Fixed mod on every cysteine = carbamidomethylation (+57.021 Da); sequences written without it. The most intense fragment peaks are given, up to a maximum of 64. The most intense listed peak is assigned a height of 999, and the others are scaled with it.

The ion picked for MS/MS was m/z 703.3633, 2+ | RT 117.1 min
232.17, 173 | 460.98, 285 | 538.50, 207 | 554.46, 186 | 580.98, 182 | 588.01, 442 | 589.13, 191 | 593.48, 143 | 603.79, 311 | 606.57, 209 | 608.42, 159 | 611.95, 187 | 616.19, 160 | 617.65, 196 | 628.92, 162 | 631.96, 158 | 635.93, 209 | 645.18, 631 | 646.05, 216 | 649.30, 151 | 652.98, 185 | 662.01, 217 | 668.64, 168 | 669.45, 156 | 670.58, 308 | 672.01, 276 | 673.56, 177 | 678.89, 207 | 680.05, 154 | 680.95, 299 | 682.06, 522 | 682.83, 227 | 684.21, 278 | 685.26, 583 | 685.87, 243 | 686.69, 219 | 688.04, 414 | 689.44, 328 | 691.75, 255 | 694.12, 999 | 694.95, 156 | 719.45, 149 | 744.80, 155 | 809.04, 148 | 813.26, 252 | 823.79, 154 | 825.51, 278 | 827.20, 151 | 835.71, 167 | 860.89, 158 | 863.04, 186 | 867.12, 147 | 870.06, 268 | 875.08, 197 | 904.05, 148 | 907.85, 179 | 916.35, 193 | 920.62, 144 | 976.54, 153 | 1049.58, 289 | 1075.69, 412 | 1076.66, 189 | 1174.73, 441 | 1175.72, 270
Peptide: DLKPETEYVVNV
Probability correct: 0.99
Mods: none | Calculated mass: 1404.7137 Da | Error: -1.1 ppm | Backbone bonds with an ion: 6 of 11 | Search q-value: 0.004 | Specificity: one end was not made by the enzyme | Residues the ladder does not order: D1-K3, P4-E7
Peak identities:
- y2, 232.17
- b10 2+, 588.01
- y5, 593.48
- b11 2+, 645.18
- precursor-H2O 2+, 694.12
- b8, 976.54
- y9, 1049.58
- b9, 1075.69
- b9 isotope, 1076.66
- b10, 1174.73
- b10 isotope, 1175.72

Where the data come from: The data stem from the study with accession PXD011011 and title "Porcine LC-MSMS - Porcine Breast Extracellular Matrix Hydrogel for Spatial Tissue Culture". The material is from Sus scrofa domesticus. Proteolytic enzyme: trypsin. The experiment used LTQ Orbitrap Elite as its mass spectrometer. Expect fragment mass errors of up to 0.5 m/z.